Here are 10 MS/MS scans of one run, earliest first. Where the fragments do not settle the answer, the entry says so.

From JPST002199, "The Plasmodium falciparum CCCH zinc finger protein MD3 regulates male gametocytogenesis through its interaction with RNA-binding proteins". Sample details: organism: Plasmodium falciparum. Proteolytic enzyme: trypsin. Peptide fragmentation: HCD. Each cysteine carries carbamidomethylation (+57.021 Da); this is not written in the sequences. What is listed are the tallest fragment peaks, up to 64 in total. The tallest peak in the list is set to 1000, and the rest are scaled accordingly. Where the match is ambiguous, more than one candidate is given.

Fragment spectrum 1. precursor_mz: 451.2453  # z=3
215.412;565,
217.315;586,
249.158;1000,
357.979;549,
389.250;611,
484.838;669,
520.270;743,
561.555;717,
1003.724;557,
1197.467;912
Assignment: KYIDTQDVNKK (60%)
Peaks accounted for: 389.250 is y3 | 520.270 is b4

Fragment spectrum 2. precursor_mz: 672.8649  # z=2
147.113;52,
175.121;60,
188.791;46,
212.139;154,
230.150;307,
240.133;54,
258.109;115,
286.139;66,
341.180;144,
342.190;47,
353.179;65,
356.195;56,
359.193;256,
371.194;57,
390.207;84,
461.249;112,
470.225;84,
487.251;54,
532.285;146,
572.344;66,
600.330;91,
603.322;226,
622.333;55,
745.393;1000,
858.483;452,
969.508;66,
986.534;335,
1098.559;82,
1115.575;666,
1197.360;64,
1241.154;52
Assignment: TKEQIAAAAAASGR (99%)
Formula: C55H97N19O20 | Bond coverage: 10 of 13 | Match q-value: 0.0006
Peaks accounted for: 175.121 is y1 | 212.139 is b2-18 | 230.150 is b2 | 258.109 is internal EQ | 341.180 is b3-18 | 353.179 is internal EQI-18 | 359.193 is b3 | 371.194 is internal EQI | 390.207 is y4 | 461.249 is y5 | 470.225 is b4-17 | 487.251 is b4 | 532.285 is y6 | 572.344 is a5 | 600.330 is b5 | 603.322 is y7 | 622.333 is y13(2+) | 745.393 is y9 | 858.483 is y10 | 969.508 is y11-17 | 986.534 is y11 | 1098.559 is y12-17 | 1115.575 is y12

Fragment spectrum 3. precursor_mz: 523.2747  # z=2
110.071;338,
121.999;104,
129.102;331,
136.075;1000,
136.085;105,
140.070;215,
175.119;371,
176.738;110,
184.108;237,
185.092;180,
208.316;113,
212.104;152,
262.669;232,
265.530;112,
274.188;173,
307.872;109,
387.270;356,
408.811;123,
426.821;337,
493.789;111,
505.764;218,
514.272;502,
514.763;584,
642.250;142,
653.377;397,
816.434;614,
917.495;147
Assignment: QTYEHIVR (99%)
Formula: C46H72N14O14 | Bond coverage: 7 of 7 | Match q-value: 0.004
Peaks accounted for: 110.071 is immonium H | 136.075 is immonium Y | 175.119 is y1 | 212.104 is b2-18 | 262.669 is y4(2+) | 274.188 is y2 | 387.270 is y3 | 514.272 is parent-18(2+) | 514.763 is parent-17(2+) | 642.250 is b5-17 | 653.377 is y5 | 816.434 is y6 | 917.495 is y7

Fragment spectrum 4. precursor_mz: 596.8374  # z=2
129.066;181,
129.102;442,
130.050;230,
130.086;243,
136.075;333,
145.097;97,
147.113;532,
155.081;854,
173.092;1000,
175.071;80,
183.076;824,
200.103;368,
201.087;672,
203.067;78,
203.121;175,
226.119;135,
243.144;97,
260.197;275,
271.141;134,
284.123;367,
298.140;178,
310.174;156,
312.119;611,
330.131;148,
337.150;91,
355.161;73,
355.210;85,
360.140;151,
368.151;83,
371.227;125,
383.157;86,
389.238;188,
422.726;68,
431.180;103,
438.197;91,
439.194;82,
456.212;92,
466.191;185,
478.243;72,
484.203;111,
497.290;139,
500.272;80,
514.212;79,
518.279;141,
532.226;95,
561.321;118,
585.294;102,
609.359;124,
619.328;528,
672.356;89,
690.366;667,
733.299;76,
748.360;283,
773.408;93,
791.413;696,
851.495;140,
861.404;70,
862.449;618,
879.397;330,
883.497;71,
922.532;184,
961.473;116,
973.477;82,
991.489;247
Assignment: AGAAANKVSLYK (99%)
Formula: C53H89N15O16 | Bond coverage: 9 of 11 | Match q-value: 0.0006
Peaks accounted for: 129.066 is b2 | 129.102 is y1-18 | 130.086 is y1-17 | 136.075 is immonium Y | 147.113 is y1 | 200.103 is b3 | 243.144 is a4 | 271.141 is b4 | 310.174 is y2 | 439.194 is b6-17 | 456.212 is b6 | 497.290 is y9(2+) | 561.321 is y11(2+) | 609.359 is y5 | 851.495 is y7 | 883.497 is b10 | 922.532 is y8
Probable second peptide in the scan: EAEATATEELK (2+, m/z 596.29): 201.087 is b2 | 260.197 is y2 | 330.131 is b3 | 389.238 is y3 | 518.279 is y4 | 619.328 is y5 | 690.366 is y6 | 791.413 is y7 | 862.449 is y8 | 991.489 is y9

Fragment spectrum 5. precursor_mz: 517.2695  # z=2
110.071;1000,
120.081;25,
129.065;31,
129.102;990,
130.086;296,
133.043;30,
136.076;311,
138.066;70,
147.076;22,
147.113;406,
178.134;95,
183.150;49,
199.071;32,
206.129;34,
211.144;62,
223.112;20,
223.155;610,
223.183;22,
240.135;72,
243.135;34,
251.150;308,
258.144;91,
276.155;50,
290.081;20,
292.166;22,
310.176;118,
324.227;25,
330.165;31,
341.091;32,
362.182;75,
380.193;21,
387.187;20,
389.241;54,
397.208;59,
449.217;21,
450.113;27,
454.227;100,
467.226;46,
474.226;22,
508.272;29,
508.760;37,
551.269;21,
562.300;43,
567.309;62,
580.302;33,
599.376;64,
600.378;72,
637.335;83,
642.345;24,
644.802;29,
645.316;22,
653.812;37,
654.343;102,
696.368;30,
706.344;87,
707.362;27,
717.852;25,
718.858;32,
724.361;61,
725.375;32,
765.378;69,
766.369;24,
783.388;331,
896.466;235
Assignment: HIESLGSYK (99%)
Formula: C46H72N12O15 | Bond coverage: 8 of 8 | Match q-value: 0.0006
Peaks accounted for: 110.071 is immonium H | 129.102 is y1-18 | 130.086 is y1-17 | 136.076 is immonium Y | 147.113 is y1 | 223.155 is a2 | 240.135 is internal SLG-18 | 243.135 is internal IE | 251.150 is b2 | 258.144 is internal SLG | 292.166 is y2-18 | 310.176 is y2 | 330.165 is internal IES | 362.182 is b3-18 | 380.193 is b3 | 387.187 is internal ESLG | 397.208 is y3 | 449.217 is b4-18 | 454.227 is y4 | 467.226 is b4 | 508.760 is parent-17(2+) | 562.300 is b5-18 | 567.309 is y5 | 580.302 is b5 | 637.335 is b6 | 654.343 is y6 | 696.368 is a7 | 706.344 is b7-18 | 724.361 is b7 | 765.378 is y7-18 | 766.369 is y7-17 | 783.388 is y7 | 896.466 is y8

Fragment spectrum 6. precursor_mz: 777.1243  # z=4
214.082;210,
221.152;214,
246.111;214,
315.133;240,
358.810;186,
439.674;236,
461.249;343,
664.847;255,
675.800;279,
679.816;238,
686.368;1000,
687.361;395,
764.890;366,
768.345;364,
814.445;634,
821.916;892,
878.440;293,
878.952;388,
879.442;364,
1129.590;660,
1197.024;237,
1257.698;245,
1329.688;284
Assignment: GSSTSDKNTTENQLNAEAQSEVKPQWQK (90%)
Formula: C128H205N39O51 | Bond coverage: 8 of 27 | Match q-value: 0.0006
Peaks accounted for: 214.082 is b3-18 | 315.133 is b4-18 | 461.249 is y3 | 664.847 is y11(2+) | 675.800 is b13(2+) | 686.368 is y5 | 764.890 is y13(2+) | 814.445 is y6 | 821.916 is y14(2+) | 878.440 is y15(2+) | 1129.590 is y9

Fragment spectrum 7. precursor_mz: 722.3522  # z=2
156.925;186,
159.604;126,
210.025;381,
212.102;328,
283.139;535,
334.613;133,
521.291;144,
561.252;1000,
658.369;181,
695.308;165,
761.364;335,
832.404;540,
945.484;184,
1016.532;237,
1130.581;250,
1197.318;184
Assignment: DTPNALASLPSDDK (90%)
Formula: C60H98N16O25 | Bond coverage: 6 of 13 | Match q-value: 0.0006
Peaks accounted for: 212.102 is internal PN | 283.139 is internal PNA | 561.252 is y5 | 761.364 is y7 | 832.404 is y8 | 945.484 is y9 | 1016.532 is y10 | 1130.581 is y11

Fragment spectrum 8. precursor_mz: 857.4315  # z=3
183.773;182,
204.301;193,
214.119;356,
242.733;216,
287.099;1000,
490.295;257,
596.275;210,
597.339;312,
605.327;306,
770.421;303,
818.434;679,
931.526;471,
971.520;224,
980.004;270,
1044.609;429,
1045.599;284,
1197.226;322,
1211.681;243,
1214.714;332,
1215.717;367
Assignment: NGDVNLNGNTNNEGLLINVDTNKK (90%)
Formula: C105H176N34O41 | Bond coverage: 7 of 23 | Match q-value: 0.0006
Peaks accounted for: 214.119 is internal VN | 287.099 is b3 | 490.295 is y4 | 596.275 is b6-17 | 605.327 is y5 | 818.434 is y7 | 931.526 is y8 | 1044.609 is y9 | 1214.714 is y11 | 1215.717 is y11 iso1

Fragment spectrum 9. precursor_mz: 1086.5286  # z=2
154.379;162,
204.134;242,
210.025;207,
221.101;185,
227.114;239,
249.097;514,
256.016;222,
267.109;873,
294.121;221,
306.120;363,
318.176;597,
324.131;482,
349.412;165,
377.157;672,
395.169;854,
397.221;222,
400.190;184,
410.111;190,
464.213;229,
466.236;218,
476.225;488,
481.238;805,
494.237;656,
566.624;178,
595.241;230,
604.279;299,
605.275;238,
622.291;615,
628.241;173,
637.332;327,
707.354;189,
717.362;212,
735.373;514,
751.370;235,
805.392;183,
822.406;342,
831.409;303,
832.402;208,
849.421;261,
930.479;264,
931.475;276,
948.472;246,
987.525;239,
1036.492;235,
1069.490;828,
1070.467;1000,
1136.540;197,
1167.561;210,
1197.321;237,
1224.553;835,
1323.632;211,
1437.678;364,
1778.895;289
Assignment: EHGAVQINVGMVDANGVYNGK (99%)
Formula: C92H146N28O31S | Bond coverage: 16 of 20 | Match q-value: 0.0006
Peaks accounted for: 204.134 is y2 | 249.097 is b2-18 | 267.109 is b2 | 306.120 is b3-18 | 318.176 is y3 | 324.131 is b3 | 377.157 is b4-18 | 395.169 is b4 | 464.213 is y4-17 | 466.236 is a5 | 476.225 is b5-18 | 481.238 is y4 | 494.237 is b5 | 604.279 is b6-18 | 605.275 is b6-17 | 622.291 is b6 | 637.332 is y6 | 717.362 is b7-18 | 735.373 is b7 | 751.370 is y7 | 805.392 is y8-17 | 822.406 is y8 | 831.409 is b8-18 | 832.402 is b8-17 | 849.421 is b8 | 930.479 is b9-18 | 931.475 is b9-17 | 948.472 is b9 | 1036.492 is y10 | 1136.540 is b11 | 1167.561 is y11 | 1224.553 is y12 | 1323.632 is y13 | 1437.678 is y14

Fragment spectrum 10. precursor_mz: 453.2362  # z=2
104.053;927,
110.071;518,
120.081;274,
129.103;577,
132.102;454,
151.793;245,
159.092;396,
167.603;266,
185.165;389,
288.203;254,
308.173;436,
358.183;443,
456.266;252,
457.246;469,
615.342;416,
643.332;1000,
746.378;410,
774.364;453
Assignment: SNRVWML (95%)
Formula: C40H64N12O10S | Bond coverage: 4 of 6 | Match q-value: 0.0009
Peaks accounted for: 104.053 is immonium M | 132.102 is y1 | 159.092 is immonium W | 358.183 is b3 | 457.246 is b4 | 643.332 is b5 | 746.378 is a6 | 774.364 is b6